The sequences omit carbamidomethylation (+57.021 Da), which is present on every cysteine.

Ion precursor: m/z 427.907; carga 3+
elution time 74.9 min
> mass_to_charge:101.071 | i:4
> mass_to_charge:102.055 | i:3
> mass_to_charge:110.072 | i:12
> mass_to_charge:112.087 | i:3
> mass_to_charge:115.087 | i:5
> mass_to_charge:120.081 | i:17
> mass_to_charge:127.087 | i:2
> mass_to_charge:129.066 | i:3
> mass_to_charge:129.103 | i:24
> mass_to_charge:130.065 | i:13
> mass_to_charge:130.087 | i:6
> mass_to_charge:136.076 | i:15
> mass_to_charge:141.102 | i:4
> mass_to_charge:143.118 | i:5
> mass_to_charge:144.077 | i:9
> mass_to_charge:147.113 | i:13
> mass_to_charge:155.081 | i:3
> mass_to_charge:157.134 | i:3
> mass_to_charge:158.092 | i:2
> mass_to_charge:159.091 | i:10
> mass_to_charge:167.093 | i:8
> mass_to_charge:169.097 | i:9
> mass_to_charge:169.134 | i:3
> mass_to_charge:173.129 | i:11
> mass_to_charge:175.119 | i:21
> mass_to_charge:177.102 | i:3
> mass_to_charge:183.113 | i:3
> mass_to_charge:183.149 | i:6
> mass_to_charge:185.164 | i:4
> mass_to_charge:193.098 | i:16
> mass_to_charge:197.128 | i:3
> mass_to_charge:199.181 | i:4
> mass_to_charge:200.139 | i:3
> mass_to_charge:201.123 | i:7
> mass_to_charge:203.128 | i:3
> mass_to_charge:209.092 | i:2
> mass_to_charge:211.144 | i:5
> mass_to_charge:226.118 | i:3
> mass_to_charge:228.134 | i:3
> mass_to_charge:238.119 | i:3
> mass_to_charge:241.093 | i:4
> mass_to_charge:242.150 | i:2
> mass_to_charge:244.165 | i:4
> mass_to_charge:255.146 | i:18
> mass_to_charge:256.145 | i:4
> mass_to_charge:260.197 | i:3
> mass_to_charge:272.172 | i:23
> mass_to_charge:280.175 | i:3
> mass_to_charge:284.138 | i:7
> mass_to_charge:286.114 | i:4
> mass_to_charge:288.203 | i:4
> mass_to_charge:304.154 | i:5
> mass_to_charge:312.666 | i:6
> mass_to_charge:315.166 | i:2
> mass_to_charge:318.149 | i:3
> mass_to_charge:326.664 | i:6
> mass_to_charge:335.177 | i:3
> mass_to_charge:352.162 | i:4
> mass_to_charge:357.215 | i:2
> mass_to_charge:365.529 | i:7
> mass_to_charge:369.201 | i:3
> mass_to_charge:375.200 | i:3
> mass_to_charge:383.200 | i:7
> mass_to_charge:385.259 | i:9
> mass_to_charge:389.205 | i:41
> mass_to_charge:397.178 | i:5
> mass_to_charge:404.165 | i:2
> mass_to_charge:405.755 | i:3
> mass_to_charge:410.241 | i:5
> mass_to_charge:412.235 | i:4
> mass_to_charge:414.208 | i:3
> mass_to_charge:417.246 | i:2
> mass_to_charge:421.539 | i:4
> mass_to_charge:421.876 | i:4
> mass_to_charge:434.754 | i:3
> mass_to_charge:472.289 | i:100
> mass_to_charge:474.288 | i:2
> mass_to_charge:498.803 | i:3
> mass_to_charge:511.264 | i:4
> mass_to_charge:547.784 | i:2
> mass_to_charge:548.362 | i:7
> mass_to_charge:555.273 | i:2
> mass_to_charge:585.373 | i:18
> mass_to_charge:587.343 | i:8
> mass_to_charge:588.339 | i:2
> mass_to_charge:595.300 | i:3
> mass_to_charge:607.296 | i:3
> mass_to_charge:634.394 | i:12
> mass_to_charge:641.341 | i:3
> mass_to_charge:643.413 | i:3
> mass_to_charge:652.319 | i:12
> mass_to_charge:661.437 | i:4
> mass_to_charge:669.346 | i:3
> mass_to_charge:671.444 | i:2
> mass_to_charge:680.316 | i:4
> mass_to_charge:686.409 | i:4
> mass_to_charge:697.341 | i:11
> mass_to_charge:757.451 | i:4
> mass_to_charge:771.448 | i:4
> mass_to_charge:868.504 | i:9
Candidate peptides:
#1 NGNKPWISLPR, 99%
Modifications: none; Monoisotopic mass: 1280.6990 Da; Bond coverage: 8 of 10; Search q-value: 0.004; Cleavage: one end was not made by the enzyme; Residues the ladder does not order: N1-N3
Interpreted peaks: y1 175.12 | y2 272.17 | y3 385.26 | y4 472.29 | y5 585.37 | y6 771.45 | y7 868.50 | y7²⁺ 434.75 | y8²⁺ 498.80 | b3 286.11 | b4 414.21 | b5 511.26 | b6 697.34 | y1-NH3 158.09 | y2-NH3 255.15 | y4-NH3²⁺ 228.13 | b6-NH3 680.32 | a2 144.08 | a6 669.35 | int(KPW) 412.24 | immonium R-NH3 112.09 | immonium W 159.09

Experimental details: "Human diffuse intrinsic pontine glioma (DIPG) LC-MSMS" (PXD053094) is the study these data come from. Species of origin: Homo sapiens. The sample: material: anti-Flag immunoprecipitate from whole-cell lysate; extract: Flag affinity pull-down, SDS-PAGE gel bands. The digest was prepared with trypsin. Fragmentation: HCD; instrument: Q Exactive HF.